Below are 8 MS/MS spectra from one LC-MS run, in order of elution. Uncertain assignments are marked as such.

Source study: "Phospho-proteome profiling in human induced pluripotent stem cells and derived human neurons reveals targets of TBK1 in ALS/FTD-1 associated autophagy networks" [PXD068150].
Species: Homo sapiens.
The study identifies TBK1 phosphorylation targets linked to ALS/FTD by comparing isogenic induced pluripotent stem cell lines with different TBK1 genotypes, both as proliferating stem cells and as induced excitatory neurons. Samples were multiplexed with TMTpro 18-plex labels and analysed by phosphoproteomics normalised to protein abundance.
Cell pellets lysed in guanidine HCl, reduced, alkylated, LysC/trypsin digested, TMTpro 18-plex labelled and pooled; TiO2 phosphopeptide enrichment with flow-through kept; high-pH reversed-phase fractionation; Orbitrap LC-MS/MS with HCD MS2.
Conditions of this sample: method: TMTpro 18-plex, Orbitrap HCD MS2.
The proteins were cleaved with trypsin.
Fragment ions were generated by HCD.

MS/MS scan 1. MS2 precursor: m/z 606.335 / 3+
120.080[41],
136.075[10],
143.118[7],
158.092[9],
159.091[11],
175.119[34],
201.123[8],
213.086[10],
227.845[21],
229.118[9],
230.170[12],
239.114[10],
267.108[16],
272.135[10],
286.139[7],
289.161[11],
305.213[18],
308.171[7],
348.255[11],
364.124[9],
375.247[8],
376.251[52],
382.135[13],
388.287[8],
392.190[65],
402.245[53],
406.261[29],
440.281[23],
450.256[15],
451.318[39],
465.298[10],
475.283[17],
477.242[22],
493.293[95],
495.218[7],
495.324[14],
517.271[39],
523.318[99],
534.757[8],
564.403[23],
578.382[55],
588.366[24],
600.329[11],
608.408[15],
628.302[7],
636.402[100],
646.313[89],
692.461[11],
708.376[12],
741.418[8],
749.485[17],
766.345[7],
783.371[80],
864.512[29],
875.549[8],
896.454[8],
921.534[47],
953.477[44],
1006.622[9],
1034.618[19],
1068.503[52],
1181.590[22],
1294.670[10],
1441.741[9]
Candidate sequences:
- [+304.2071]-AFLLDGLHEDLNR	0.99
Mods: a TMTpro tag on the N-terminus
Labelled peaks:
175.119 → y1 +R
289.161 → y2 +N
402.245 → y3 +L
517.271 → y4 +D
646.313 → y5 +E
783.371 → y6 +H
392.190 → y6 2+
896.454 → y7 +L
953.477 → y8 +G
477.242 → y8 2+
1068.503 → y9 +D
534.757 → y9 2+
1181.590 → y10 +L
1294.670 → y11 +L
1441.741 → y12 +F
376.251 → b1 +[+304.2071]-A
523.318 → b2 +F
636.402 → b3 +L
749.485 → b4 +L
864.512 → b5 +D
921.534 → b6 +G
1034.618 → b7 +L
708.376 → b10 2+ +HED
158.092 → y1-NH3
272.135 → y2-NH3
628.302 → y5-H2O
766.345 → y6-NH3
348.255 → a1
495.324 → a2
608.408 → a3
1006.622 → a7
600.329 → parent-H2O 3+
201.123 → internal-LD-CO
229.118 → internal-LD
239.114 → internal-HE-CO
267.108 → internal-HE
286.139 → internal-LDG
308.171 → internal-GLH
364.124 → internal-HED-H2O
382.135 → internal-HED
495.218 → internal-LHED
120.080 → immonium F
305.213 → tag ion

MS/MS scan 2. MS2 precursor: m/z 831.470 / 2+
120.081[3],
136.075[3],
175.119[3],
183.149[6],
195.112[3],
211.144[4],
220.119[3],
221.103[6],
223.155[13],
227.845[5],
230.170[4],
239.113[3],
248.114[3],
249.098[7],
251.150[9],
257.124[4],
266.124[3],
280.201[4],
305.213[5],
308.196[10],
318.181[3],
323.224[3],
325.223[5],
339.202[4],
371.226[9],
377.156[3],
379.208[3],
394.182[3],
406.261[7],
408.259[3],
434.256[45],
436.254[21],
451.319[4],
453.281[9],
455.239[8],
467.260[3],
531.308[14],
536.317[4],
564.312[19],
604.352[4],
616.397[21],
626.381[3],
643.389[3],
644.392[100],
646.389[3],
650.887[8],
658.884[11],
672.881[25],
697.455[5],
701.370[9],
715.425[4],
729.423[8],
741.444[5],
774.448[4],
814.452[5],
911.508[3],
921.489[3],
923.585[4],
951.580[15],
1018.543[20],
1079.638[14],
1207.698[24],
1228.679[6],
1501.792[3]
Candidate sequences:
- [+304.2071]-EPLPPIQQHIW	0.99
Mods: a TMTpro tag on the N-terminus
Protein: X-ray repair cross-complementing protein 5 (XRCC5, P13010)
Position in protein: 503-513
Labelled peaks:
318.181 → y2 +IW
455.239 → y3 +H
921.489 → y7
1018.543 → y8 +P
1228.679 → y10 +PL
434.256 → b1 +[+304.2071]-E
531.308 → b2 +P
644.392 → b3 +L
741.444 → b4 +P
951.580 → b6 +PI
1079.638 → b7 +Q
1207.698 → b8 +Q
672.881 → b9 2+ +H
729.423 → b10 2+ +I
626.381 → b3-H2O
406.261 → a1
616.397 → a3
923.585 → a6
183.149 → internal-PL-CO
195.112 → internal-PP
211.144 → internal-PL
223.155 → internal-HI-CO
251.150 → internal-HI
257.124 → internal-QQ
266.124 → internal-QH
308.196 → internal-PLP
339.202 → internal-PIQ
379.208 → internal-QHI
394.182 → internal-QQH
436.254 → internal-PPIQ
467.260 → internal-PIQQ
564.312 → internal-PPIQQ
646.389 → internal-PLPPIQ
701.370 → internal-PPIQQH
305.213 → tag ion

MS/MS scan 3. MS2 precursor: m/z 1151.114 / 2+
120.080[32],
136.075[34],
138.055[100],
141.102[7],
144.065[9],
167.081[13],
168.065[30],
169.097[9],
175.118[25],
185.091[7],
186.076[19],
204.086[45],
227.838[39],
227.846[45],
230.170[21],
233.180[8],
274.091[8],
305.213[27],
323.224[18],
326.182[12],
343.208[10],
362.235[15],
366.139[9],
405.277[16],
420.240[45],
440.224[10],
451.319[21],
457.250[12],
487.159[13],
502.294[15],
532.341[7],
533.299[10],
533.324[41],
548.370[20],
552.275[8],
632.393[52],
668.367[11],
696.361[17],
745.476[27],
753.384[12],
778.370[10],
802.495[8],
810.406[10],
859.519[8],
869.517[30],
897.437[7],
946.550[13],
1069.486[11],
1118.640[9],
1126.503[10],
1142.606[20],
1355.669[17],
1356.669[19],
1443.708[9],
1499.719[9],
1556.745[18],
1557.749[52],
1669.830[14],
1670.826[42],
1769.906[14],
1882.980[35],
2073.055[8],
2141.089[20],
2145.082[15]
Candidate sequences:
- [+304.2071]-DLVIGGSPC[+57.0215]NDLSIVNPAR	0.99
Mods: a TMTpro tag on the N-terminus and carbamidomethylation on C9
Protein: DNA (cytosine-5)-methyltransferase 3A (DNMT3A, Q9Y6K1)
Position in protein: 702-720
Labelled peaks:
175.118 → y1 +R
343.208 → y3 +PA
457.250 → y4 +N
869.517 → y8
1355.669 → y12
1499.719 → y14 +GS
1556.745 → y15 +G
1669.830 → y16 +I
420.240 → b1 +[+304.2071]-D
533.324 → b2 +L
632.393 → b3 +V
745.476 → b4 +I
802.495 → b5 +G
859.519 → b6 +G
946.550 → b7 +S
326.182 → y3-NH3
440.224 → y4-NH3
1142.606 → parent-NH3 2+
487.159 → internal-PC[+57.0215]ND
305.213 → tag ion
1356.669 → y12 M+1

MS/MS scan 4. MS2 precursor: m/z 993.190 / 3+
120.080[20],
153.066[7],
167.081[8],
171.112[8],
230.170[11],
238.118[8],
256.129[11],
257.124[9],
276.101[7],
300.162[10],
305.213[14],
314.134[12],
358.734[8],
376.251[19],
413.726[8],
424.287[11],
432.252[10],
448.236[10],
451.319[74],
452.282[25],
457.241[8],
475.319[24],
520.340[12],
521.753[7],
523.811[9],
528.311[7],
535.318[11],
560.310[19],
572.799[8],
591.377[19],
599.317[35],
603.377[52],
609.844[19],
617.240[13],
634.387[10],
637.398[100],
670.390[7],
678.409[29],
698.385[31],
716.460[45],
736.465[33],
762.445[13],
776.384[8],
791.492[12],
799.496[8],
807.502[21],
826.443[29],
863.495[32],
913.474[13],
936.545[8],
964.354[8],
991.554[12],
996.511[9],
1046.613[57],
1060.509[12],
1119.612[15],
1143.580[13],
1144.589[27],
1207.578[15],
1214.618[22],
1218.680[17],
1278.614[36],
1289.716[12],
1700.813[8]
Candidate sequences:
- [+304.2071]-AVQLM[+15.9949]QQVASN[+0.9840]GATLPSALSAS[+79.9663]K[+304.2071]	0.90
Mods: a TMTpro tag on the N-terminus, oxidation on M5, deamidation on N11, phosphorylation on S22 and a TMTpro tag on K23
Protein: BAR/IMD domain-containing adapter protein 2 (BAIAP2, Q9UQB8)
Position in protein: 240-262
Labelled peaks:
451.319 → y1 +K[+304.2071]
776.384 → y4 +SAS[+79.9663]
1144.589 → y8
572.799 → y8 2+
376.251 → b1 +[+304.2071]-A
475.319 → b2 +V
603.377 → b3 +Q
716.460 → b4 +L
863.495 → b5 +M[+15.9949]
991.554 → b6 +Q
1119.612 → b7 +Q
1218.680 → b8 +V
1289.716 → b9 +A
520.340 → y2-H3PO4
591.377 → y3-H3PO4
678.409 → y4-H3PO4
791.492 → y5-H3PO4
1046.613 → y8-H3PO4
523.811 → y8-H3PO4 2+
799.496 → b5-CH4SO
171.112 → internal-VA
238.118 → internal-PSA-H2O
256.129 → internal-PSA
257.124 → internal-QQ
276.101 → internal-M[+15.9949]Q
305.213 → tag ion

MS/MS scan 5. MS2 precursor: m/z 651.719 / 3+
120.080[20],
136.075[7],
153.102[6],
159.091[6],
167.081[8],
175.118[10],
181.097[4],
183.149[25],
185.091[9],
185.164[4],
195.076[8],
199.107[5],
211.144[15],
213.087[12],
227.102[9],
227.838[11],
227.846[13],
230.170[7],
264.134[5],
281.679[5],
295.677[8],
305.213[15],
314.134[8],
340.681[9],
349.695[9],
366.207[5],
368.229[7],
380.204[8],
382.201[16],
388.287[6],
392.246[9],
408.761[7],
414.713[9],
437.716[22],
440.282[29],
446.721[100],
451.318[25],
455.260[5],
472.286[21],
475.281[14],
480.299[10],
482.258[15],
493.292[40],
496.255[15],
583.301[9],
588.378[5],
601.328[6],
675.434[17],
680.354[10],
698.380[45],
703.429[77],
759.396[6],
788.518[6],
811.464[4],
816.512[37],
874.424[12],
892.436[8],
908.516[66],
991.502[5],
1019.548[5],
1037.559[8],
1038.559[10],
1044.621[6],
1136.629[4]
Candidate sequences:
- [+304.2071]-STPLLVEPLPESPLR via the M+1 peak	0.99
Mods: a TMTpro tag on the N-terminus
Protein: PDZ domain-containing protein 4 (PDZD4, Q76G19)
Position in protein: 479-493
Labelled peaks:
175.118 → y1 +R
472.286 → y4 +SPL
601.328 → y5 +E
698.380 → y6 +P
349.695 → y6 2+
811.464 → y7 +L
908.516 → y8 +P
1037.559 → y9 +E
1136.629 → y10 +V
392.246 → b1 +[+304.2071]-S
493.292 → b2 +T
703.429 → b4 +PL
816.512 → b5 +L
1044.621 → b7 +VE
368.229 → y3-NH3
455.260 → y4-NH3
1019.548 → y9-H2O
475.281 → b2-H2O
675.434 → a4
788.518 → a5
314.134 → internal-PES
305.213 → tag ion
1038.559 → y9 M+1

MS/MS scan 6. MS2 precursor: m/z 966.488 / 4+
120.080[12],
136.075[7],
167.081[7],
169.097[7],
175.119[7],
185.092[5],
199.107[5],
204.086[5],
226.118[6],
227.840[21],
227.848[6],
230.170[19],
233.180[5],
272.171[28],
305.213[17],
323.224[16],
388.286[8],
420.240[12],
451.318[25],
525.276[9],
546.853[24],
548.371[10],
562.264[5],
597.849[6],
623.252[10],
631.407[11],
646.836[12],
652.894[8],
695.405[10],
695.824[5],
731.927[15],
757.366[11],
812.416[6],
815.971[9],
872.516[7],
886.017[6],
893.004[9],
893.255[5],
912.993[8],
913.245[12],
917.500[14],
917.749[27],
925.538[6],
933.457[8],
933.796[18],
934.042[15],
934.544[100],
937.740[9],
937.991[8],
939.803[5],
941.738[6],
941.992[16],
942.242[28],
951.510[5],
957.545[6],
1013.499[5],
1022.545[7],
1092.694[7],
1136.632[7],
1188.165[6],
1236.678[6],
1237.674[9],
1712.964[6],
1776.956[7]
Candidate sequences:
- [+304.2071]-AK[+304.2071]GLNPDGTPALSTLGGFS[+79.9663]PAS[+79.9663]K[+304.2071]PSS[+79.9663]PR	0.40
- [+304.2071]-AK[+304.2071]GLNPDGTPALS[+79.9663]TLGGFSPAS[+79.9663]K[+304.2071]PSS[+79.9663]PR	0.20
- [+304.2071]-AK[+304.2071]GLNPDGTPALST[+79.9663]LGGFSPAS[+79.9663]K[+304.2071]PSS[+79.9663]PR	0.15
- [+304.2071]-AK[+304.2071]GLNPDGTPALSTLGGFS[+79.9663]PAS[+79.9663]K[+304.2071]PS[+79.9663]SPR	0.05
These differ only in where the modification sits.
Protein: Cyclin-L1 (CCNL1, Q9UK58)
Position in protein: 317-344
Labelled peaks for the leading candidate:
175.119 → y1 +R
272.171 → y2 +P
623.252 → y5 +PSS[+79.9663]
695.824 → y9 2+
1092.694 → b5
546.853 → b5 2+
652.894 → b7 2+ +PD
731.927 → b9 2+ +GT
815.971 → b11 2+ +PA
872.516 → b12 2+ +L
525.276 → y5-H3PO4
646.836 → y9-H3PO4 2+
957.545 → b14-H2O 2+
1188.165 → b19-H3PO4 2+
1236.678 → b20-H3PO4 2+
941.992 → parent-H3PO4 4+
120.080 → immonium F
305.213 → tag ion
942.242 → parent-H3PO4 4+ M+1

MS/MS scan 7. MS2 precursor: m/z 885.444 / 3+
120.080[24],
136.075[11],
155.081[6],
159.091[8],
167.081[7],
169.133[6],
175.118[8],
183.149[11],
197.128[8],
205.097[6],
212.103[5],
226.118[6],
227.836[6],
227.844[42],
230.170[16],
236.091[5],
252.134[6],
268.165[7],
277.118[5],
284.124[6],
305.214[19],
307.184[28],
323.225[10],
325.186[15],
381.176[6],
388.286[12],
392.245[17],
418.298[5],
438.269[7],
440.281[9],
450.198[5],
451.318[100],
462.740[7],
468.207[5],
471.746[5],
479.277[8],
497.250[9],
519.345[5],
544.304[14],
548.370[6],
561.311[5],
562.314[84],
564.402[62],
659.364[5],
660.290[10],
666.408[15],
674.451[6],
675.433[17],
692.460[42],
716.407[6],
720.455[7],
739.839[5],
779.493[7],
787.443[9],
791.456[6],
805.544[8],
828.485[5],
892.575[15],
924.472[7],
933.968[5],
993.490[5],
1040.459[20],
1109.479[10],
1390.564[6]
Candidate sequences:
- [+304.2071]-SST[+79.9663]PPGES[+79.9663]YFGVSSLQLK[+304.2071] via the M+2 peak	0.55
- [+304.2071]-SST[+79.9663]PPGESYFGVS[+79.9663]SLQLK[+304.2071] via the M+2 peak	0.30
These differ only in where the modification sits.
Protein: Serine/arginine repetitive matrix protein 2 (SRRM2, Q9UQ35)
Position in protein: 1041-1058
Labelled peaks for the leading candidate:
451.318 → y1 +K[+304.2071]
564.402 → y2 +L
692.460 → y3 +Q
805.544 → y4 +L
892.575 → y5 +S
392.245 → b1 +[+304.2071]-S
479.277 → b2 +S
660.290 → b3 +T[+79.9663]
1040.459 → b7
674.451 → y3-H2O
675.433 → y3-NH3
562.314 → b3-H3PO4
659.364 → b4-H3PO4
1109.479 → b8-H3PO4
155.081 → internal-PG
205.097 → internal-FG
252.134 → internal-PPG
284.124 → internal-PGE
381.176 → internal-PPGE
120.080 → immonium F
136.075 → immonium Y
305.214 → tag ion

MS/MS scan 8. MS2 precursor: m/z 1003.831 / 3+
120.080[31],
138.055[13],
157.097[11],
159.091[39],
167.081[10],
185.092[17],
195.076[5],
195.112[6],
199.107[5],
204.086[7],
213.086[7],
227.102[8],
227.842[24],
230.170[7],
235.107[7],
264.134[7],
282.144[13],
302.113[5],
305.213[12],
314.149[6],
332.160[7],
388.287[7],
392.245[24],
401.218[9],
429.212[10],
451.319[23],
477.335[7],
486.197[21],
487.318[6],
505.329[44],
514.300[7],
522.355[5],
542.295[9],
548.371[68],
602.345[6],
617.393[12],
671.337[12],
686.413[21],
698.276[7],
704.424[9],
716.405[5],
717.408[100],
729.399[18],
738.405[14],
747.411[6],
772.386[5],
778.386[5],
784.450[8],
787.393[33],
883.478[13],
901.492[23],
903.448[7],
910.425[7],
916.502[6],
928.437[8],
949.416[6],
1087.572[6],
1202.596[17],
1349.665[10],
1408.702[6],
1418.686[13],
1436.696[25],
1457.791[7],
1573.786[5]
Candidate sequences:
- [+304.2071]-SLPDPSWDFSPPSFLETSS[+79.9663]PK[+304.2071]	0.90
- [+304.2071]-SLPDPSWDFSPPSFLETS[+79.9663]SPK[+304.2071]	0.05
These differ only in where the modification sits.
Mods: a TMTpro tag on the N-terminus, phosphorylation on S19 and a TMTpro tag on K21
Protein: Peroxisome proliferator-activated receptor gamma coactivator-related protein 1 (PPRC1, Q5VV67)
Position in protein: 201-221
Labelled peaks for the leading candidate:
451.319 → y1 +K[+304.2071]
548.371 → y2 +P
903.448 → y5 +TSS[+79.9663]
1573.786 → y11
787.393 → y11 2+
392.245 → b1 +[+304.2071]-S
505.329 → b2 +L
717.408 → b4 +PD
901.492 → b6 +PS
1087.572 → b7 +W
1202.596 → b8 +D
1349.665 → b9 +F
1436.696 → b10 +S
617.393 → y3-H3PO4
704.424 → y4-H3PO4
738.405 → y11-H3PO4 2+
778.386 → y11-H2O 2+
487.318 → b2-H2O
883.478 → b6-H2O
1418.686 → b10-H2O
477.335 → a2
1408.702 → a10
157.097 → internal-PS-CO
167.081 → internal-PS-H2O
185.092 → internal-PS
195.112 → internal-PP
213.086 → internal-PD
235.107 → internal-FS
264.134 → internal-SPP-H2O
282.144 → internal-SPP
302.113 → internal-WD
314.149 → internal-FSP-H2O
332.160 → internal-FSP
429.212 → internal-FSPP
486.197 → internal-DPSW
542.295 → internal-PPSFL
671.337 → internal-PPSFLE
698.276 → internal-PDPSWD
120.080 → immonium F
159.091 → immonium W
305.213 → tag ion